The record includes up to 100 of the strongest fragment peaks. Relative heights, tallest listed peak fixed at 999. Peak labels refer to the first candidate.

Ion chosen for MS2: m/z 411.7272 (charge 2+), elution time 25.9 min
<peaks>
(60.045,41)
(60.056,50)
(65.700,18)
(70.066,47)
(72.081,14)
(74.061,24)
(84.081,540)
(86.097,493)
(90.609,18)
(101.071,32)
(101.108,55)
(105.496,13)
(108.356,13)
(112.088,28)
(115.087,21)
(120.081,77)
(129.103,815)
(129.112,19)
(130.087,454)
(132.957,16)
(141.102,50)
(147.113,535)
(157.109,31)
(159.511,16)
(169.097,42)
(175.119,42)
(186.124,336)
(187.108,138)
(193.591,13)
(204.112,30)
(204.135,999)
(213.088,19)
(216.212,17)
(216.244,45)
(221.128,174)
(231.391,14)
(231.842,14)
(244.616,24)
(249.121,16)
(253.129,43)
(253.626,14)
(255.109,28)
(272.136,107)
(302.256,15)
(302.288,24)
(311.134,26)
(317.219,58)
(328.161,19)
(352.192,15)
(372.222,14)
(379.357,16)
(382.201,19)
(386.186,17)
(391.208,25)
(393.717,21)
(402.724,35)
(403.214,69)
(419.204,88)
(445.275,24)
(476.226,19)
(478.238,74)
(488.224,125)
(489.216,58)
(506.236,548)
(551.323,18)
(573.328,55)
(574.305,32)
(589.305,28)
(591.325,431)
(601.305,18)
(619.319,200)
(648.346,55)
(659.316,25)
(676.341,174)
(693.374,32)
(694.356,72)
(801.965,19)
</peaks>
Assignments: 204.135 -> y2; 129.103 -> y1-H2O; 506.236 -> b4; 84.081 -> immonium K-NH3; 147.113 -> y1; 86.097 -> immonium L/I; 130.087 -> y1-NH3; 591.325 -> a5; 186.124 -> y2-H2O; 619.319 -> b5; 676.341 -> b6; 187.108 -> y2-NH3; 488.224 -> b4-H2O; 272.136 -> b2; 419.204 -> b3; 120.081 -> immonium F; 478.238 -> a4; 403.214 -> precursor-NH3++; 317.219 -> y3; 648.346 -> a6; 101.108 -> immonium K; 60.045 -> immonium S; 402.724 -> precursor-H2O++; 112.088 -> immonium R-NH3; 255.109 -> b2-NH3; 391.208 -> a3; 659.316 -> b6-NH3; 244.616 -> b4-H2O++; 129.112 -> a1; 551.323 -> y5; 601.305 -> b5-H2O
Top hit: RDFSIGK (99%)
Modifications: none
Formula: C36H59N11O11
Explained intensity: 83%
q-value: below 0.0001
Protein match: Photosystem I reaction center subunit II (psaD, D1J785)
Organism: Ectocarpus siliculosus
Neutral mass: 821.440 Da
Order not fixed by the main ion series: R1-D2

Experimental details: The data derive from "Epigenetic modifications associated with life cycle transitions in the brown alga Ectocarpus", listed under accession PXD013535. The sample comes from Ectocarpus siliculosus. Sample conditions: strain: Ec32; material: histones from isolated nuclei; extract: acid-extracted histones, SDS-PAGE gel band, protease digest. Peptides were generated by digestion with trypsin. MS/MS on Q Exactive HF-X, fragmentation by HCD.